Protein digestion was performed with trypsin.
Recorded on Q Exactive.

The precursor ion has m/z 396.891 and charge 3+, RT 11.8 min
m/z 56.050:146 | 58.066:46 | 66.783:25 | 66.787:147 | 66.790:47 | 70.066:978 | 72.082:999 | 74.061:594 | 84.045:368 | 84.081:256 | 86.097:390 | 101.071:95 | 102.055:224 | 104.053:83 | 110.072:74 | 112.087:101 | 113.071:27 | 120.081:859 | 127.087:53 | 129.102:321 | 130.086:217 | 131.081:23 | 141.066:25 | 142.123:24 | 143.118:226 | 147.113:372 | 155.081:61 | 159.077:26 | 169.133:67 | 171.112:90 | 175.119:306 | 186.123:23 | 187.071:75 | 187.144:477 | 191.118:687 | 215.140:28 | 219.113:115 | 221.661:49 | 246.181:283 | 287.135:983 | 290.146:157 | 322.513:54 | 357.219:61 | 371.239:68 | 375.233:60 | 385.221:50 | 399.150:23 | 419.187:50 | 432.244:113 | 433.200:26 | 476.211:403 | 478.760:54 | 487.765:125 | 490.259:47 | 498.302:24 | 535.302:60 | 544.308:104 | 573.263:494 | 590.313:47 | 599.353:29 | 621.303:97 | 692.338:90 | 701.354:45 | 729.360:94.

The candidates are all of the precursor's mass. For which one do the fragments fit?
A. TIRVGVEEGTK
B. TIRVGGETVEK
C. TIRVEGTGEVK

C fits best. How many b and y ions match? 7 for A, 7 for B and 11 for C.

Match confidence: 99%
Fragment matches:
72.082  imm V
74.061  y1^2
84.045  imm E-H2O
84.081  imm K-NH3
86.097  imm L/I
102.055  imm E
112.087  imm R-NH3
129.102  y1-H2O
130.086  y1-NH3
147.113  y1
186.123  b3^2
187.144  a2
215.140  b2
246.181  y2
371.239  b3
385.221  int(RVE)
432.244  y4
478.760  y9-H2O^2
487.765  y9^2
498.302  int(IRVE)
535.302  y10-H2O^2
544.308  y10^2
590.313  y6
599.353  b5